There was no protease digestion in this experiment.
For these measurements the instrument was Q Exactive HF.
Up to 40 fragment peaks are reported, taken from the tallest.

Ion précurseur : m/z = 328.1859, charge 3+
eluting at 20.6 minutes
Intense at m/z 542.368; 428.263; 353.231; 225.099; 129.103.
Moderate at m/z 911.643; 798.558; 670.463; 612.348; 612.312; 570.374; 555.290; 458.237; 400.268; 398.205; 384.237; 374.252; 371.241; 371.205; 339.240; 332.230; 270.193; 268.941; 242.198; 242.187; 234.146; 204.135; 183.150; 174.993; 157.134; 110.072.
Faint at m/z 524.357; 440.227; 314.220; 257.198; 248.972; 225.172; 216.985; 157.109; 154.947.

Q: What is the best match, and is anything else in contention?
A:
1. RLTGPSHSK 0.99

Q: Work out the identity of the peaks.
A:
y1-H2O: 129.103
b4: 428.263
b3-H2O: 353.231
b2: 270.193
y4: 458.237
imm H: 110.072
y5: 555.290
a4: 400.268
a2: 242.198
y2: 234.146
y3: 371.205
b6: 612.348
y6: 612.312
b3: 371.241
y4-H2O: 440.227

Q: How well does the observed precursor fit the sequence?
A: Calculated m/z: 328.1858; error: +0.3 ppm.

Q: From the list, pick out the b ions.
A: b2, b3, b4 and b6.

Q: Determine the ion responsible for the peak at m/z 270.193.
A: The identity of the m/z 270.193 peak is b2: the first 2 residues (RL), charge 1+.